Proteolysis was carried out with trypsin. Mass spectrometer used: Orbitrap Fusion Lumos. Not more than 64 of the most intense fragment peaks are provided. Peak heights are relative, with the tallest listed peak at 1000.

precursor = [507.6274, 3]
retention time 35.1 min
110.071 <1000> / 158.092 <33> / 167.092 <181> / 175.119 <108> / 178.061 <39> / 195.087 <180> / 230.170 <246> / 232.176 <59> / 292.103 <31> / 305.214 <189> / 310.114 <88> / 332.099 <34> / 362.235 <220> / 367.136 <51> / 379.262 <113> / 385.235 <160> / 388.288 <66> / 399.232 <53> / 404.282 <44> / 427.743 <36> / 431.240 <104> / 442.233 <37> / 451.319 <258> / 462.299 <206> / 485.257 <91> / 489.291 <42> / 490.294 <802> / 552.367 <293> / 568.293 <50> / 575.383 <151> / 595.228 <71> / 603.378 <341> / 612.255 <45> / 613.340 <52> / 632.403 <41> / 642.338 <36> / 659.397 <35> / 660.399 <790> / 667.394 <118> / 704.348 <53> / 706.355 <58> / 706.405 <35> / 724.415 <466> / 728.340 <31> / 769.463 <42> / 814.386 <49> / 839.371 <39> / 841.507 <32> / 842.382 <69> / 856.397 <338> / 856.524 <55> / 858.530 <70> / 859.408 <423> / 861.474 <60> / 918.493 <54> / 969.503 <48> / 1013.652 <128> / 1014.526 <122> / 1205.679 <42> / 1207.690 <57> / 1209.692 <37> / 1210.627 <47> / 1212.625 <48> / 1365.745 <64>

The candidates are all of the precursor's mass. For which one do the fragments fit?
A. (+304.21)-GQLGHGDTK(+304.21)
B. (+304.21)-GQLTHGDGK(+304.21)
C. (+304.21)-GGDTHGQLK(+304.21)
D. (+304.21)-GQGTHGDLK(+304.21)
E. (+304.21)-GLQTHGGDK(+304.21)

Answer: A

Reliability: confident, 99%
Peak identities: 110.071: Imm-H | 490.294: b2 | 660.399: b4 | 724.415: y4 | 603.378: b3 | 552.367: y2 | 451.319: y1 | 362.235: b1 | 462.299: a2 | 305.214: cleaved tag | 167.092: internal GH-CO | 195.087: internal GH | 575.383: a3 | 667.394: y3 | 431.240: y5++ | 485.257: b7++ | 310.114: internal HGD | 861.474: y5 | 918.493: y6 | 399.232: b5++ | 367.136: internal GHGD | 969.503: b7 | 632.403: a4 | 427.743: b6++ | 706.405: y4-H2O